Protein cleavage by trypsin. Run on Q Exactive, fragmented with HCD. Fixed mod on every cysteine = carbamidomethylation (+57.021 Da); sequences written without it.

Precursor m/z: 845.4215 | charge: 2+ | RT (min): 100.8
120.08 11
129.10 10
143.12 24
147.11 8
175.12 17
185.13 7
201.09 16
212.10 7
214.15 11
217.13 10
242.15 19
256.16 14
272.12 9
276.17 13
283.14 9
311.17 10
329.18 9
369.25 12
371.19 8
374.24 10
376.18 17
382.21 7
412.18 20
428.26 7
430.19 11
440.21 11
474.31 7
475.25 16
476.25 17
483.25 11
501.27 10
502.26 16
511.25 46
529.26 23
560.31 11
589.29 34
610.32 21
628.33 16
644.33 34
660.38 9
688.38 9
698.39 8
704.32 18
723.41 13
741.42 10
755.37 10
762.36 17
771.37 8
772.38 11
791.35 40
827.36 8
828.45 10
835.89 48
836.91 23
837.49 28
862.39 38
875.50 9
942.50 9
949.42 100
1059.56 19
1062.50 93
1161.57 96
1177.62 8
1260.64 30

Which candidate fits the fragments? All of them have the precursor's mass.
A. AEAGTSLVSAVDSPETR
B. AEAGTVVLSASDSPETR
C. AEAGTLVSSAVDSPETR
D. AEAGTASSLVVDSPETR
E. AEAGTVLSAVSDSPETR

B, i.e. AEAGTVVLSASDSPETR.

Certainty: 0.99
Peaks accounted for: 175.12 y1, 276.17 y2, 502.26 y4, 589.29 y5, 704.32 y6, 791.35 y7, 862.39 y8, 949.42 y9, 1062.50 y10, 1161.57 y11, 1260.64 y12, 201.09 b2, 272.12 b3, 430.19 b5, 529.26 b6, 628.33 b7, 741.42 b8, 828.45 b9, 412.18 b5-18, 511.25 b6-18, 610.32 b7-18, 723.41 b8-18, 836.91 prec-17^2, 329.18 AGTV internal